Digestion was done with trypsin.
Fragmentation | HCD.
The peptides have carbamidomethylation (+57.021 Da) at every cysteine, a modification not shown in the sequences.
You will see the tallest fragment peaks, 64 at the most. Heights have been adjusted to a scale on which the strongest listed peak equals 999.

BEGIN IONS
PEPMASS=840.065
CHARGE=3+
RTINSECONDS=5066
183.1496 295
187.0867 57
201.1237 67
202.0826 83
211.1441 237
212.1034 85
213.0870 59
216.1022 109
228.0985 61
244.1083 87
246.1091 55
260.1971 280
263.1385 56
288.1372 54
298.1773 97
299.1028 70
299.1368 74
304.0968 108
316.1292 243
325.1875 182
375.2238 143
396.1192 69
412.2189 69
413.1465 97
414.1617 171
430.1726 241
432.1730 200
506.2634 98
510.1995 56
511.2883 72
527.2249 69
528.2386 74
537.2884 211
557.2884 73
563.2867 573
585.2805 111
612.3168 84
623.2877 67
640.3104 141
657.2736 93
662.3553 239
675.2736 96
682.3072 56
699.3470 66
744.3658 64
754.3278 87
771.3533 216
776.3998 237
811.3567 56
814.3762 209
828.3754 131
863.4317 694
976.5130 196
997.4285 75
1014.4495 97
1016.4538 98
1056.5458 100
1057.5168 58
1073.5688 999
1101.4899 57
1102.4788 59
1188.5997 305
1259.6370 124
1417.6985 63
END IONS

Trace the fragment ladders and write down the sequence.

The precursor, m/z 840.065 with charge state 3+, has neutral mass 2517.173 Da.

Take water plus a proton (19.018) as the start and read the y series from the C-terminus:
y2 260.1971: +241.1793 = tentatively K + L/I, order unknown
y3 375.2238: +115.0267 = D
y4 506.2634: +131.0396 = M
y5 563.2867: +57.0233 = G
y6 662.3553: +99.0686 = V
y7 776.3998: +114.0445 = N
y8 863.4317: +87.0319 = S
y9 976.5130: +113.0813 = L/I
y10 1073.5688: +97.0558 = P
y11 1188.5997: +115.0309 = D
y12 1259.6370: +71.0373 = A
y14 1417.6985: +158.0615 = tentatively A + S, or G + T, order unknown
From the last y ion to the intact peptide (MH+): 1100.48 = unidentified residues

For the b series, read from the N-terminus and start from a proton (1.007):
b2 316.1292: +315.1219 = tentatively E + W, order unknown
b3 430.1726: +114.0434 = N
b4 527.2249: +97.0523 = P
b5 640.3104: +113.0855 = L/I
b6 771.3533: +131.0429 = M
b7 828.3754: +57.0221 = G
b8 1014.4495: +186.0741 = W
b9 1101.4899: +87.0404 = S

Combined: <gap 315.1219>NPLMGWS<gap 158.0615>ADPLSNVGMD<gap 241.1793>. These steps give only the mass of each gap. L = Leu or Ile.

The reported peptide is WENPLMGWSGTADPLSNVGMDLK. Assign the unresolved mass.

315.1219 = WE (calculated 315.122)
158.0615 = GT (calculated 158.069)
241.1793 = LK (calculated 241.179)
The peptide's calculated mass is 2517.167 Da.

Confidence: 99%
Peak identities: 260.1971 = y2; 375.2238 = y3; 506.2634 = y4; 563.2867 = y5; 662.3553 = y6; 776.3998 = y7; 863.4317 = y8; 976.5130 = y9; 1073.5688 = y10; 537.2884 = y10++; 1188.5997 = y11; 1259.6370 = y12; 1417.6985 = y14; 316.1292 = b2; 430.1726 = b3; 527.2249 = b4; 640.3104 = b5; 771.3533 = b6; 828.3754 = b7; 1014.4495 = b8; 1101.4899 = b9; 1056.5458 = y10-NH3; 744.3658 = y15-NH3++; 413.1465 = b3-NH3; 510.1995 = b4-NH3; 623.2877 = b5-NH3; 754.3278 = b6-NH3; 997.4285 = b8-NH3; 288.1372 = a2; 612.3168 = a5; 183.1496 = PL-CO internal; 201.1237 = LS internal; 202.0826 = SN internal; 211.1441 = PL internal; 212.1034 = NP internal; 213.0870 = DP internal; 228.0985 = SGT-H2O internal; 244.1083 = GW internal; 246.1091 = SGT internal; 298.1773 = PLS internal; 304.0968 = GMD internal; 325.1875 = NPL internal; 412.2189 = PLSN internal; 511.2883 = PLSNV internal